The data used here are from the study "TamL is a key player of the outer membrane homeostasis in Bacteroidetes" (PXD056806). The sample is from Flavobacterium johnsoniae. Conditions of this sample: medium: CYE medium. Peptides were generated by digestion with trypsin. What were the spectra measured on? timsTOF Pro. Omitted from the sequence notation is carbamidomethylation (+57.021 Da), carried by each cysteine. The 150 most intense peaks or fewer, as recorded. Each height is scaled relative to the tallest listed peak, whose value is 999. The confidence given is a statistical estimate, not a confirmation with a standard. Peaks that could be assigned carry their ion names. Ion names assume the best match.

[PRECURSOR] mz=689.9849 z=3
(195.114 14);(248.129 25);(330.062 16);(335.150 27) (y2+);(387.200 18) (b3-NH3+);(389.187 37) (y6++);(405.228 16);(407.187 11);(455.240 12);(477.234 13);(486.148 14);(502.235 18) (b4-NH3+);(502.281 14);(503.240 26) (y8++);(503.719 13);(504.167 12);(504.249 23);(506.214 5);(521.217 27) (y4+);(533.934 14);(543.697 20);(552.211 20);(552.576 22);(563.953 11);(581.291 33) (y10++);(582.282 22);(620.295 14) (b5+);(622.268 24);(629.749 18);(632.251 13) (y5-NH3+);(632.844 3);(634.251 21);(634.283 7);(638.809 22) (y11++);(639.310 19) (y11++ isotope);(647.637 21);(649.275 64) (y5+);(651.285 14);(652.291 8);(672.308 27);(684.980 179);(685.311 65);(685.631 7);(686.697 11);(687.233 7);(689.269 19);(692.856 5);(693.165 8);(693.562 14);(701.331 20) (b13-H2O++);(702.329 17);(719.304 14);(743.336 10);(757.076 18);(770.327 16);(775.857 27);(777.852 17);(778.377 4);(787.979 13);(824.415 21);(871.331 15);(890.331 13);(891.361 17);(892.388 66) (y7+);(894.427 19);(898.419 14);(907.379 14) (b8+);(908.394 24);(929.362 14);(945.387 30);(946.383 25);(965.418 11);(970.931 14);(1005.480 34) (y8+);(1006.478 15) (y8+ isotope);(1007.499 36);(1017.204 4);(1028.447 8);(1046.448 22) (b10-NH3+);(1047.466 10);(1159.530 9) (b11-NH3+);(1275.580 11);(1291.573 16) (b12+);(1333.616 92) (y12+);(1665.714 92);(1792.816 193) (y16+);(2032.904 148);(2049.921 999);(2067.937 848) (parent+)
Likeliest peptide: QFKDTDGDGVIDKQDACR, 0.99
Modified residues: only the fixed ones
Formula: C84H134N26O33S
Monoisotopic mass: 2066.9327 Da
Share of listed intensity explained: 41%
Cleavages seen: 11 of 17
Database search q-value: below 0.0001
Observed mass: 2066.933 Da
Stretches of unproven order: Q1-F2, K3-T5, G9-V10, D15-A16, C17-R18